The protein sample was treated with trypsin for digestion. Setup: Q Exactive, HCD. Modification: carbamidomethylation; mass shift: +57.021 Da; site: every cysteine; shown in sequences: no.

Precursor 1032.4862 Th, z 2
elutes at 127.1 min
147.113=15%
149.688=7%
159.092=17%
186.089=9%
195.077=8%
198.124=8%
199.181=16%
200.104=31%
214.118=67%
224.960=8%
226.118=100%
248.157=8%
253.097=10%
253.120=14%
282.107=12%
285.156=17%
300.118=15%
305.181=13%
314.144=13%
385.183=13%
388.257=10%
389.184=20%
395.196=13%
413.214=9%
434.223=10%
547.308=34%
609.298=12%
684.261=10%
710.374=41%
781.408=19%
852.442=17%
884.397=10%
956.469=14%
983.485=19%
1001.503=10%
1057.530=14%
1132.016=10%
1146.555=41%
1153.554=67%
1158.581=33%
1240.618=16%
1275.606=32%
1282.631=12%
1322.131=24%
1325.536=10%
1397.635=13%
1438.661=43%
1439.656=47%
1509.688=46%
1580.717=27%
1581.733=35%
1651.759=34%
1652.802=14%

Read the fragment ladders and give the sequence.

The 2+ precursor ion, m/z 1032.4862, has neutral mass 2062.958 Da.

y ions, from the C-terminus, starting at water plus a proton (19.018):
y1 147.113: +128.095 = K
y3 305.181: +158.068 = a gap consistent with A + S, or G + T
y4 434.223: +129.042 = E
y5 547.308: +113.085 = L/I
y6 710.374: +163.066 = Y
y7 781.408: +71.034 = A
y8 852.442: +71.034 = A
y9 983.485: +131.043 = M
y10 1146.555: +163.070 = Y
y11 1275.606: +129.051 = E
y12 1438.661: +163.055 = Y
y13 1509.688: +71.027 = A
y14 1580.717: +71.029 = A
y15 1651.759: +71.042 = A
Mass difference, last y ion to MH+: 412.21 = residues left unassigned

The b ladder begins at 1.007 (a proton) and is read from the N-terminus:
b2 214.118: +213.111 = a gap consistent with G + R, or N + V
b3 285.156: +71.038 = A
b4 413.214: +128.058 = Q

Reading, N- to C-terminus: <213.111>AQAAAYEYMAAYLE<158.068>K (unresolved stretches are given as masses). Read L as L or I.

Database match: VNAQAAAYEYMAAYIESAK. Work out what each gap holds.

213.111 = VN (calculated 213.111)
158.068 = SA (calculated 158.069)
The peptide's calculated mass is 2062.967 Da.

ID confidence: 0.99
Peak labels: 147.113 (y1), 186.089 (int. NA), 200.104 (int. AQ), 214.118 (b2), 285.156 (b3), 305.181 (y3), 314.144 (int. NAQ), 385.183 (int. NAQA), 413.214 (b4), 434.223 (y4), 547.308 (y5), 609.298 (b7-17), 710.374 (y6), 781.408 (y7), 852.442 (y8), 983.485 (y9), 1146.555 (y10), 1275.606 (y11), 1438.661 (y12), 1439.656 (y12 isotope), 1509.688 (y13), 1580.717 (y14), 1581.733 (y14 isotope), 1651.759 (y15)